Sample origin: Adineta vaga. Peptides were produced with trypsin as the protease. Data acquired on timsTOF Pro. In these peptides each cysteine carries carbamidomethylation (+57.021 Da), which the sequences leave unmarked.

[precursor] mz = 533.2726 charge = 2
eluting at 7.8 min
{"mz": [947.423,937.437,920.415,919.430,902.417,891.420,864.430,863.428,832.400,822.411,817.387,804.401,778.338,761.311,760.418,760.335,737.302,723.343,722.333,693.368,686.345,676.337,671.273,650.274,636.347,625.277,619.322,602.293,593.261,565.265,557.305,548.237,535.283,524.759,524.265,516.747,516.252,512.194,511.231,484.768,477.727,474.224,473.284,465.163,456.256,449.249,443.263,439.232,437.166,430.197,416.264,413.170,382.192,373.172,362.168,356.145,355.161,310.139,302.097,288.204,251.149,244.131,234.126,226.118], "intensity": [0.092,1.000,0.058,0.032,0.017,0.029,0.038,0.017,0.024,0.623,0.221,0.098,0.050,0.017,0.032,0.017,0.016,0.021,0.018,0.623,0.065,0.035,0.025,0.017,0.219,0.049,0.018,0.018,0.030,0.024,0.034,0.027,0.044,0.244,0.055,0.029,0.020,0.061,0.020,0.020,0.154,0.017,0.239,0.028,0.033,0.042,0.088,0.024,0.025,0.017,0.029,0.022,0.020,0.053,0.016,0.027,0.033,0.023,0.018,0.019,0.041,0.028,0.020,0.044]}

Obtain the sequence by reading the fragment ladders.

Precursor neutral mass is 1064.531 Da (m/z 533.2726, charge state 2+).

y series from the C-terminal end, starting value H2O + H+ (19.018):
y2 288.204: +269.186 = a gap that may be L/I + R (this step gives no order)
y3 416.264: +128.060 = Q
y4 473.284: +57.020 = G
y5 636.347: +163.063 = Y
y6 693.368: +57.021 = G
y7 822.411: +129.043 = E
y8 937.437: +115.026 = D
Step from the final y ion to the whole peptide (MH+): 128.10 = K

b ladder, starting at 1.007 for a proton, read from the N-terminus:
b2 244.131: +243.124 = a gap that may be D + K, or R + S (this step gives no order)
b3 373.172: +129.041 = E
b4 430.197: +57.025 = G
b5 593.261: +163.064 = Y
b6 650.274: +57.013 = G
b7 778.338: +128.064 = Q
b8 891.420: +113.082 = L/I
End of the b ladder to MH+ - H2O: 156.11 = R

The peptide matched here is KDEGYGQIR; its mass is calculated as 1064.525 Da. These steps cannot tell L from I.

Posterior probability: 0.99
Ions assigned:
- 226.12: b2-18
- 244.13: b2
- 288.20: y2
- 302.10: int(DEG)
- 355.16: b3-18
- 356.15: b3-17
- 373.17: b3
- 413.17: b4-17
- 416.26: y3
- 430.20: b4
- 456.26: y4-17
- 465.16: int(DEGY)
- 473.28: y4
- 524.27: precursor-18^2
- 524.76: precursor-17^2
- 565.27: a5
- 593.26: b5
- 619.32: y5-17
- 636.35: y5
- 650.27: b6
- 676.34: y6-17
- 693.37: y6
- 760.34: b7-18
- 761.31: b7-17
- 778.34: b7
- 804.40: y7-18
- 822.41: y7
- 863.43: a8
- 891.42: b8
- 919.43: y8-18
- 920.42: y8-17
- 937.44: y8